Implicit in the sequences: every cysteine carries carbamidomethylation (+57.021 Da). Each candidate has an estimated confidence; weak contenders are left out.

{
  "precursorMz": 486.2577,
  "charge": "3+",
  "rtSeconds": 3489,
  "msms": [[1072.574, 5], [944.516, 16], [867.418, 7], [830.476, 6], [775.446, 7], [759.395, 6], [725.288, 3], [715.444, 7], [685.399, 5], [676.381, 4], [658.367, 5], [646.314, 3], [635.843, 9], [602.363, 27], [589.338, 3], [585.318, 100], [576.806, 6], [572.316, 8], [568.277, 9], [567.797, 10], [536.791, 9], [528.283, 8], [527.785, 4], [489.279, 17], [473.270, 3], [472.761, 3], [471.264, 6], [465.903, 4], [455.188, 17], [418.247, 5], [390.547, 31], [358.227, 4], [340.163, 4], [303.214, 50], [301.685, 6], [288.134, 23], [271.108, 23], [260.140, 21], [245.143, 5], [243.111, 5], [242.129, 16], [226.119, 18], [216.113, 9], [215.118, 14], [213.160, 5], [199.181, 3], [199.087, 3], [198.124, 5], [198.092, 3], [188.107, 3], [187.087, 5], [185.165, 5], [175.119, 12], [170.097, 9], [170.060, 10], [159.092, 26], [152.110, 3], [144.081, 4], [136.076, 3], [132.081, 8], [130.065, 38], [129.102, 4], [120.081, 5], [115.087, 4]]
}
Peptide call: WTPQNDILADKR
ID confidence: 99%
Modifications: none | Elemental formula: C64H101N19O20 | Calculated monoisotopic mass: 1455.7470 Da | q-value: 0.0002 | Protein match: glucuronosyltransferase (WBGene00092700, A0A2A6CVU3) | Organism: Pristionchus pacificus
Interpreted peaks: 175.119 y1 | 303.214 y2 | 152.110 y2²⁺ | 489.279 y4 | 245.143 y4²⁺ | 602.363 y5 | 301.685 y5²⁺ | 715.444 y6 | 358.227 y6²⁺ | 830.476 y7 | 944.516 y8 | 472.761 y8²⁺ | 1072.574 y9 | 536.791 y9²⁺ | 585.318 y10²⁺ | 390.547 y10³⁺ | 635.843 y11²⁺ | 288.134 b2 | 471.264 y4-H2O | 527.785 y9-H2O²⁺ | 528.283 y9-NH3²⁺ | 576.806 y10-NH3²⁺ | 725.288 b6-NH3 | 260.140 a2 | 198.124 int. PQ-CO | 226.119 int. PQ | 243.111 int. QN | 340.163 int. PQN | 455.188 int. PQND | 568.277 int. PQNDI | 159.092 immonium W

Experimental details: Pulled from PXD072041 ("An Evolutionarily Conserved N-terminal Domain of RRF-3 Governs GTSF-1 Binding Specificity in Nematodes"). The study covers Caenorhabditis briggsae and Pristionchus pacificus. Experimental condition: material: whole animals (gravid adults); genotype: wild type; treatment: IgG control (rabbit IgG); time: adult; extract: immunoprecipitation. The proteins underwent trypsin digestion. The peptide ions were fragmented by HCD; the mass spectrometer was Q Exactive Plus.